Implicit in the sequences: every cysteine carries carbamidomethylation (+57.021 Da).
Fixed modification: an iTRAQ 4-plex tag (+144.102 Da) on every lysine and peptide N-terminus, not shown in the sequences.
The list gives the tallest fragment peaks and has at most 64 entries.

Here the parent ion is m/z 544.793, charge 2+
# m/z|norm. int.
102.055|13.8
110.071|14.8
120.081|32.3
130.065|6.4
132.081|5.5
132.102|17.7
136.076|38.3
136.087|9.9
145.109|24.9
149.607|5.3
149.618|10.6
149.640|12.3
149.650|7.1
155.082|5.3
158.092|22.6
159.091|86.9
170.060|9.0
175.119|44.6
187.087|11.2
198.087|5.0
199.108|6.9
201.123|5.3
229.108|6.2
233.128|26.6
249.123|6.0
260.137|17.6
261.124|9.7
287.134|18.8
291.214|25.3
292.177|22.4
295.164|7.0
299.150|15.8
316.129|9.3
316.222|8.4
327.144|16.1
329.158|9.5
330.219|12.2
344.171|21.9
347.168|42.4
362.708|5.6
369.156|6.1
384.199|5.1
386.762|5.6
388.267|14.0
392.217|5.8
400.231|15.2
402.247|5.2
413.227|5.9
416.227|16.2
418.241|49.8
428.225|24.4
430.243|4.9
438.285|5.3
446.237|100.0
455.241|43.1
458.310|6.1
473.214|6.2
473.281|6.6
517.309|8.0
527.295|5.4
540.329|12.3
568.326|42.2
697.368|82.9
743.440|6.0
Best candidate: FYLEPYL
Est. probability: 0.98
Other contenders: none
Chemical formula: C53[13C]3H77N8[15N]O13; Intensity explained: 30%; Bond coverage: 6 of 6; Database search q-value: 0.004; Source protein: Cytochrome b-c1 complex subunit 7 (Uqcrb, Q9D855); Location: 89-95; Organism: Mus musculus; Observed mass: 1087.571 Da; Cleavage: one end was not made by the enzyme
Interpreted peaks: [(102.055, "imm. E"), (120.081, "imm. F"), (132.102, "y1"), (136.076, "imm. Y"), (145.109, "whole tag"), (292.177, "b1"), (295.164, "y2"), (392.217, "y3"), (455.241, "b2"), (540.329, "a3"), (568.326, "b3"), (697.368, "b4")]

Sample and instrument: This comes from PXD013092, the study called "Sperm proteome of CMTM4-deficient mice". The specimen is from Mus musculus. The sample: material: sperm; itraq mix: Cmtm4 knockout and wild type. Enzyme: trypsin. Source instrument: Q Exactive.